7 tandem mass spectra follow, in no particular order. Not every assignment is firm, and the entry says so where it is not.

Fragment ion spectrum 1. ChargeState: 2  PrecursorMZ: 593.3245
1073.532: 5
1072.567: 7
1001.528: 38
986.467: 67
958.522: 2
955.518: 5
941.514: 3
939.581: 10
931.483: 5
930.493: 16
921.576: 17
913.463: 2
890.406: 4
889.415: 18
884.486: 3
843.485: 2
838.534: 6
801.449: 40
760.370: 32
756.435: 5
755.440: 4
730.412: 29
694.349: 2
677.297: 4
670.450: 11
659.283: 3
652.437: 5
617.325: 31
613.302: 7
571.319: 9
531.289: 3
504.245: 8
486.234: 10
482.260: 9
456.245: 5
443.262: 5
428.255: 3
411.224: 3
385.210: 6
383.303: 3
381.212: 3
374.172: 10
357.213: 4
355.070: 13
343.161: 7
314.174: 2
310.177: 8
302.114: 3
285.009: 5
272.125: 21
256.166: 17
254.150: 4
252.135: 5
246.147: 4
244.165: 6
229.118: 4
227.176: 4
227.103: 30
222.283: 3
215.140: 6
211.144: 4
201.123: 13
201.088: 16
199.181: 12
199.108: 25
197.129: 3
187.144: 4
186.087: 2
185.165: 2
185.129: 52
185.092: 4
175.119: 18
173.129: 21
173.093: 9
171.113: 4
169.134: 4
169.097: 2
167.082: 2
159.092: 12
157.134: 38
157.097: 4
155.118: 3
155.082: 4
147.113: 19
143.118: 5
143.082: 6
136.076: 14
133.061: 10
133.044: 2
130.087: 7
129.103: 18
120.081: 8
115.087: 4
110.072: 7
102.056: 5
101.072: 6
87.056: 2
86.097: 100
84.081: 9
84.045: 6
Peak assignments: 175.119 [y1 +R] | 504.245 [y4 +T[Formyl]AE] | 617.325 [y5 +I] | 730.412 [y6 +L] | 801.449 [y7 +A] | 930.493 [y8 +E] | 1001.528 [y9 +A] | 1072.567 [y10 +A] | 185.129 [b2 +LA] | 256.166 [b3 +A] | 385.210 [b4 +E] | 456.245 [b5 +A] | 486.234 [y4-H2O] | 913.463 [y8-NH3] | 157.134 [a2] | 357.213 [a4] | 428.255 [a5] | 272.125 [int AAE] | 314.174 [int EAL] | 343.161 [int AAEA] | 84.045 [immonium E-H2O] | 86.097 [immonium L/I] | 102.056 [immonium E]
Ranked matches: {"LAAEALIT[Formyl]AER": "85%", "other": "15%"}

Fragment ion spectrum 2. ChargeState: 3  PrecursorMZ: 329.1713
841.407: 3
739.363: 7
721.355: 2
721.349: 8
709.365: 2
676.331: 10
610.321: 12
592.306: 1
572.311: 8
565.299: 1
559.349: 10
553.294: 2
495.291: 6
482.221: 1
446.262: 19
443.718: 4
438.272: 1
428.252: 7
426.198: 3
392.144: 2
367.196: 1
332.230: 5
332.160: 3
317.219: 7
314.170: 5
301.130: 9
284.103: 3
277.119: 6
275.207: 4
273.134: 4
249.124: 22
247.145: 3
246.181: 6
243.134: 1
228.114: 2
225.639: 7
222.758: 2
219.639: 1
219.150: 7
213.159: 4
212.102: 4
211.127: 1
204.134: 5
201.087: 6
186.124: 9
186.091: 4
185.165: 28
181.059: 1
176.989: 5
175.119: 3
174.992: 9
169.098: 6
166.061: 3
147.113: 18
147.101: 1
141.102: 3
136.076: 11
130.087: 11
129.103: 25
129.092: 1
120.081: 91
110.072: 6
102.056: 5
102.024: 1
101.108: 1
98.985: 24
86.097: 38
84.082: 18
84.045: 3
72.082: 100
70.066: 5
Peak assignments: 147.113 [y1 +K] | 332.230 [y2 +K[Carbamidomethyl]] | 495.291 [y3 +Y] | 610.321 [y4 +D] | 739.363 [y5 +E] | 443.718 [y6²⁺ +F] | 247.145 [b2 +VF] | 129.103 [y1-H2O] | 130.087 [y1-NH3] | 592.306 [y4-H2O] | 721.349 [y5-H2O] | 219.150 [a2] | 249.124 [int FE-CO] | 277.119 [int FE] | 392.144 [int FED] | 72.082 [immonium V] | 84.045 [immonium E-H2O] | 84.082 [immonium K-NH3] | 101.108 [immonium K] | 102.056 [immonium E] | 120.081 [immonium F] | 136.076 [immonium Y]
Ranked matches: {"VFEDYK[Carbamidomethyl]K": "40%", "VFED[Carbamidomethyl]YKK": "35%", "other": "25%"}

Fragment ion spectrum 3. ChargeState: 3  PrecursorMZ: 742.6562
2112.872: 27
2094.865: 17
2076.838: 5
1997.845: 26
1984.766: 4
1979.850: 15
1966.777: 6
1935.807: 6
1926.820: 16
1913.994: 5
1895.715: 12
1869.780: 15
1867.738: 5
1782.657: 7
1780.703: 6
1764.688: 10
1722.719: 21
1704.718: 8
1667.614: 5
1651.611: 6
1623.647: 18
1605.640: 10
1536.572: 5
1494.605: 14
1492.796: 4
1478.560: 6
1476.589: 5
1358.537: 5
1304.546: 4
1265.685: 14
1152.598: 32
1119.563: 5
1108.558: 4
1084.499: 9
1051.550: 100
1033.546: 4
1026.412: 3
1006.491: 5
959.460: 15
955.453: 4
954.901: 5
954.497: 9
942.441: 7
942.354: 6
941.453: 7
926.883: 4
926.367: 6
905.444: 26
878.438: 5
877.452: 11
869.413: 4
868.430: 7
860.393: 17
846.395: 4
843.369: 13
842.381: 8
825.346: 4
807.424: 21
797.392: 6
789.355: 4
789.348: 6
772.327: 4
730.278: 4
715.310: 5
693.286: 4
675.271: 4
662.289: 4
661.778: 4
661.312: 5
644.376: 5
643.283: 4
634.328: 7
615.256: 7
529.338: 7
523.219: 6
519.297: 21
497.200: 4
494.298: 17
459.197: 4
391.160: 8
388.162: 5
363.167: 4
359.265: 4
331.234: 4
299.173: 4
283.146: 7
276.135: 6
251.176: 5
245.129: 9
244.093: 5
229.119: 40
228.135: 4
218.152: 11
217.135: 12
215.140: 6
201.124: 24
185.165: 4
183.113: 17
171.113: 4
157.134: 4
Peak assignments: 218.152 [y2 +AK] | 331.234 [y3 +I] | 519.297 [y5 +GM] | 634.328 [y6 +D] | 797.392 [y7 +Y] | 868.430 [y8 +A] | 661.778 [y12²⁺] | 1494.605 [y14 +GD] | 1623.647 [y15 +E] | 1722.719 [y16 +V] | 1869.780 [y17 +F] | 1926.820 [y18 +G] | 1997.845 [y19 +A] | 2112.872 [y20 +D] | 229.119 [b2 +ID] | 1358.537 [b13] | 1764.688 [b17] | 1895.715 [b18 +M] | 1304.546 [y12-H2O] | 1476.589 [y14-H2O] | 1605.640 [y15-H2O] | 1704.718 [y16-H2O] | 926.883 [y17-NH3²⁺] | 954.901 [y18-H2O²⁺] | 1979.850 [y19-H2O] | 2094.865 [y20-H2O] | 201.124 [a2] | 1867.738 [a18] | 244.093 [int DAG] | 276.135 [int AGF] | 391.160 [int DAGF]
Ranked matches: {"IDAGFVEGDTVSEAYDGMIAK with a calcium ion in place of two protons (+37.947 Da); the site is not settled": "90%"}

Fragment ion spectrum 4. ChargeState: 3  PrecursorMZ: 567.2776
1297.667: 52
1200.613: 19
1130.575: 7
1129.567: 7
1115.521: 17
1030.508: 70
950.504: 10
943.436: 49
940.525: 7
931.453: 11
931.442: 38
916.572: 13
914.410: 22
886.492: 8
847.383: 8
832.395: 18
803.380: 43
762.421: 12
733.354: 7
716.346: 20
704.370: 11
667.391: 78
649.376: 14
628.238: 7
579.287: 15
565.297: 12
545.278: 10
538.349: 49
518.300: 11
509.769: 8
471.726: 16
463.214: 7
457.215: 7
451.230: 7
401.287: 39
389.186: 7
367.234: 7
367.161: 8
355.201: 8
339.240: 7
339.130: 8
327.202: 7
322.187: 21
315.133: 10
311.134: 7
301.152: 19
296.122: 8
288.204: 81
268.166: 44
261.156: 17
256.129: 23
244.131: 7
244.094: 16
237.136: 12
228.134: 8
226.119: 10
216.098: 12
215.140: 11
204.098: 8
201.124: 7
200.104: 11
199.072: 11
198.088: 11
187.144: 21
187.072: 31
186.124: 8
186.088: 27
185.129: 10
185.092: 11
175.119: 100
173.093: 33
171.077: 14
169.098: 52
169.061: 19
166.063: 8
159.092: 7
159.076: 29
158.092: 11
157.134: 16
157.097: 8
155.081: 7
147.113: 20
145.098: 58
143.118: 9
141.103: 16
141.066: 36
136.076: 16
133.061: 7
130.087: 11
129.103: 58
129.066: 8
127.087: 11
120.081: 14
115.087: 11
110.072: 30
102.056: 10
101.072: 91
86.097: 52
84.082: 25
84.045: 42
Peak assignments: 175.119 [y1 +R] | 322.187 [y2 +F] | 451.230 [y3 +E] | 226.119 [y3²⁺] | 579.287 [y4 +Q] | 716.346 [y5 +H] | 803.380 [y6 +S] | 931.442 [y7 +Q] | 1030.508 [y8 +V] | 1129.567 [y9 +V] | 565.297 [y9²⁺] | 1200.613 [y10 +A] | 1297.667 [y11 +P] | 187.072 [b2 +AD] | 315.133 [b3 +Q] | 158.092 [y1-NH3] | 914.410 [y7-NH3] | 457.215 [y7-H2O²⁺] | 169.061 [b2-H2O] | 159.076 [a2] | 256.129 [int SPA] | 268.166 [int PAV] | 327.202 [int VVQ] | 355.201 [int SPAV] | 367.234 [int PAVV] | 84.045 [immonium E-H2O] | 101.072 [immonium Q] | 102.056 [immonium E] | 110.072 [immonium H] | 120.081 [immonium F] | 1130.575 [y9 iso1]
Ranked matches: {"ADQSPAVVQSHQEFR selected as M+1": "99%"}

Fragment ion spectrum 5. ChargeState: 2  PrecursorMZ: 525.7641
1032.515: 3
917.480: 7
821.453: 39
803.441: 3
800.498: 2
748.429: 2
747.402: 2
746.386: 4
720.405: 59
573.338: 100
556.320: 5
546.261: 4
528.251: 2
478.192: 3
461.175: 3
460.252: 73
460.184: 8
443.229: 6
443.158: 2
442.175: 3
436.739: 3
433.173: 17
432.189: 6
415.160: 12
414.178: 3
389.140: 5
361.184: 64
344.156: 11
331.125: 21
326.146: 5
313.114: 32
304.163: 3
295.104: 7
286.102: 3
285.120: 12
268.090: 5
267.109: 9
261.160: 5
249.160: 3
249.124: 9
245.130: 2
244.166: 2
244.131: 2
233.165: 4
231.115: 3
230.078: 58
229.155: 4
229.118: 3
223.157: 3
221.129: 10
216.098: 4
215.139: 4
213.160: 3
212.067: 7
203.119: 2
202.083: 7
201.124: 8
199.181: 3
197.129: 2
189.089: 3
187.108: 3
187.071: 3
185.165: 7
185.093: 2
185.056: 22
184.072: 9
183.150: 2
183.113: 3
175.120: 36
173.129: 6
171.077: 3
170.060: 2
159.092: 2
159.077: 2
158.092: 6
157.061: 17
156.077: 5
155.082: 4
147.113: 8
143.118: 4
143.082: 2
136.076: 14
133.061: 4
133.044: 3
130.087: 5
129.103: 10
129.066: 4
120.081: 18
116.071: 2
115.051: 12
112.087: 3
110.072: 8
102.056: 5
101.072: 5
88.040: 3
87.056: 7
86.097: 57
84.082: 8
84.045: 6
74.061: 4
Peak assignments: 175.120 [y1 +R] | 304.163 [y2 +E] | 361.184 [y3 +G] | 460.252 [y4 +V] | 573.338 [y5 +L] | 720.405 [y6 +F] | 821.453 [y7 +T] | 230.078 [b2 +N[Deamidated]N] | 331.125 [b3 +T] | 478.192 [b4 +F] | 158.092 [y1-NH3] | 344.156 [y3-NH3] | 443.229 [y4-NH3] | 803.441 [y7-H2O] | 917.480 [y8-H2O] | 212.067 [b2-H2O] | 313.114 [b3-H2O] | 460.184 [b4-H2O] | 88.040 [a1] | 202.083 [a2] | 159.077 [int GE-CO] | 185.165 [int LV-CO] | 187.071 [int GE] | 213.160 [int LV] | 216.098 [int NT] | 221.129 [int TF-CO] | 231.115 [int TF-H2O] | 233.165 [int FL-CO] | 249.124 [int TF] | 261.160 [int FL] | 74.061 [immonium T] | 84.045 [immonium E-H2O] | 86.097 [immonium L/I] | 87.056 [immonium N] | 102.056 [immonium E] | 112.087 [immonium R-NH3] | 120.081 [immonium F]
Ranked matches: {"N[Deamidated]NTFLVGER": "60%", "NN[Deamidated]TFLVGER": "40%"}

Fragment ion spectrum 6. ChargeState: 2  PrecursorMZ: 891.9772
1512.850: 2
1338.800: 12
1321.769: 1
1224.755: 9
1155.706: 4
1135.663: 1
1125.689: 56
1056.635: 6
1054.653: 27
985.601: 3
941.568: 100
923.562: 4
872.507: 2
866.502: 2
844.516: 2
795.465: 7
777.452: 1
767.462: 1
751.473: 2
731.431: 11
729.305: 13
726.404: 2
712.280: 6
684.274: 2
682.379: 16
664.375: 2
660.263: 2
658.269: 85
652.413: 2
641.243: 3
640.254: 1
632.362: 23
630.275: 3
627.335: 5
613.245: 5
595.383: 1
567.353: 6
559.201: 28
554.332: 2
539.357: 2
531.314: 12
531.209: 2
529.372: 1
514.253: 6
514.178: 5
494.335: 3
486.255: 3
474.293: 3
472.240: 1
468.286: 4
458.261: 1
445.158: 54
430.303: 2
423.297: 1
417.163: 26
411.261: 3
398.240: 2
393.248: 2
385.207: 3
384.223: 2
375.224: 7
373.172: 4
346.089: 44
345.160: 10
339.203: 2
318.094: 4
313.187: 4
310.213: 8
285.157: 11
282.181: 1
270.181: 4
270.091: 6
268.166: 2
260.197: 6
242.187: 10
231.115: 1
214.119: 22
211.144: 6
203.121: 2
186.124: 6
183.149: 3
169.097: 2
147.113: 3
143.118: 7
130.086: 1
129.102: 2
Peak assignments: 147.113 [y1 +K] | 260.197 [y2 +L] | 375.224 [y3 +D] | 474.293 [y4 +V] | 531.314 [y5 +G] | 632.362 [y6 +T] | 731.431 [y7 +V] | 844.516 [y8 +L] | 941.568 [y9 +P] | 1054.653 [y10 +L] | 1125.689 [y11 +A] | 1224.755 [y12 +V] | 1338.800 [y13 +N] | 346.089 [b3 +C[Pyro-carbamidomethyl]AM] | 445.158 [b4 +V] | 559.201 [b5 +N] | 658.269 [b6 +V] | 729.305 [b7 +A] | 129.102 [y1-H2O] | 130.086 [y1-NH3] | 242.187 [y2-H2O] | 923.562 [y9-H2O] | 1321.769 [y13-NH3] | 640.254 [b6-H2O] | 641.243 [b6-NH3] | 712.280 [b7-NH3] | 318.094 [a3] | 417.163 [a4] | 531.209 [a5] | 630.275 [a6] | 183.149 [int LP-CO] | 186.124 [int VN-CO] | 203.121 [int MV-CO] | 211.144 [int LP] | 214.119 [int VN] | 231.115 [int MV] | 282.181 [int ALP] | 285.157 [int NVA] | 310.213 [int PLV] | 313.187 [int VNV] | 345.160 [int MVN] | 373.172 [int TGVD] | 384.223 [int VNVA] | 385.207 [int GVDL] | 398.240 [int NVAL] | 411.261 [int PLVT] | 423.297 [int LPLV] | 567.353 [int PLVTGV]
Ranked matches: {"C[Pyro-carbamidomethyl]AMVNVALPLVTGVDLK": "70%", "other": "30%"}

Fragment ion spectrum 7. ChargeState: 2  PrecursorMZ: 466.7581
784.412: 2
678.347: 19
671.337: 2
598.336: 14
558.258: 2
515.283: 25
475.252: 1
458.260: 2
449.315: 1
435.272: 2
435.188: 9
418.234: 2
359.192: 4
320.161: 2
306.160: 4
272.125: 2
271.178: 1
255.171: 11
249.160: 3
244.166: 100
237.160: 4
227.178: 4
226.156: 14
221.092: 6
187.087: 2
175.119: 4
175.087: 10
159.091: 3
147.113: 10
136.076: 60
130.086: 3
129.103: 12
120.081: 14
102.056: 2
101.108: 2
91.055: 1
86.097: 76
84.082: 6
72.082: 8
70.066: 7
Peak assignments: 147.113 [y1 +K] | 244.166 [y2 +P] | 359.192 [y3 +D] | 458.260 [y4 +V] | 515.283 [y5 +G] | 678.347 [y6 +Y] | 255.171 [b2 +[Formyl]-LL] | 418.234 [b3 +Y] | 475.252 [b4 +G] | 129.103 [y1-H2O] | 130.086 [y1-NH3] | 226.156 [y2-H2O] | 237.160 [b2-H2O] | 671.337 [b6-H2O] | 227.178 [a2] | 221.092 [int YG] | 272.125 [int GVD] | 320.161 [int YGV] | 435.188 [int YGVD] | 70.066 [immonium P] | 72.082 [immonium V] | 84.082 [immonium K-NH3] | 86.097 [immonium L/I] | 101.108 [immonium K] | 136.076 [immonium Y]
Ranked matches: {"[Formyl]-LLYGVDPK": "90%"}

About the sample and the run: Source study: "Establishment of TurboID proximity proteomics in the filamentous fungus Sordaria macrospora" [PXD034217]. Sample source (organism): Sordaria macrospora. Mycelium ground in liquid nitrogen, lysed, SDS-denatured; biotinylated proteins enriched on Strep-Tactin Sepharose, short SDS-PAGE, in-gel trypsin digest, C18 StageTips; nanoLC C18 50 cm, Q Exactive HF, HCD, label-free quantification (MaxQuant). Proteins were cut into peptides with trypsin. The peptides were measured on Q Exactive HF. The software merged each recognised isotope cluster into one peak at charge 1.